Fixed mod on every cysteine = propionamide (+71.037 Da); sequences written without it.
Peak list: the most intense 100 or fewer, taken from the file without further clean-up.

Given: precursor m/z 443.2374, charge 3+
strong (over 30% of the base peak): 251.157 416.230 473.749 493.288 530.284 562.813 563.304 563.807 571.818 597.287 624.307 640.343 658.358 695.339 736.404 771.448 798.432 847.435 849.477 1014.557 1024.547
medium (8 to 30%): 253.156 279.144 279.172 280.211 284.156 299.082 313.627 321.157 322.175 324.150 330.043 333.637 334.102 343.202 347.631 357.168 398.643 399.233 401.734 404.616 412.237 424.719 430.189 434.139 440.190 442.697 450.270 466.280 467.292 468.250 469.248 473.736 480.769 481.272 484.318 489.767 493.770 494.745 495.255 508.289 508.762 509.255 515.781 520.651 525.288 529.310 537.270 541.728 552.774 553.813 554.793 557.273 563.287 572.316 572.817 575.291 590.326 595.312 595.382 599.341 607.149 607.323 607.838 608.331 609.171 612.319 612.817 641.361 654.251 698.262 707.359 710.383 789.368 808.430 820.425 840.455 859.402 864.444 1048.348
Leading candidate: NAQDKLELHLF [probable, 90%]; alternatively NAQDKIELHLF [unlikely, 10%]
Modifications: none
Calculated monoisotopic mass: 1326.6932 Da
Explained intensity: 23%
Cleavages seen: 9 of 10
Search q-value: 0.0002
Precursor neutral mass: 1326.690 Da
Residues the ladder does not order: L10-F11
Ions assigned (first sequence): {"279.144": "b5^2", "279.172": "y2", "416.230": "y3", "450.270": "y7^2", "529.310": "y4", "557.273": "b5", "562.813": "y9-H2O^2", "563.304": "y9-NH3^2", "563.807": "y9-NH3^2 iso1", "571.818": "y9^2", "572.316": "y9^2 iso1", "572.817": "y9^2 iso2", "607.323": "y10^2", "640.343": "y5-H2O", "658.358": "y5", "771.448": "y6", "1014.557": "y8"}

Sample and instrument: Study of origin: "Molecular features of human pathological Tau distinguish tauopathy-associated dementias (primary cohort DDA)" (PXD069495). The sample originates from Homo sapiens. Experimental condition: material: cerebral cortex; clinical group: chronic traumatic encephalopathy; extract: sarkosyl-insoluble fraction. Proteolytic enzyme: trypsin. Instrument for these spectra: timsTOF Pro.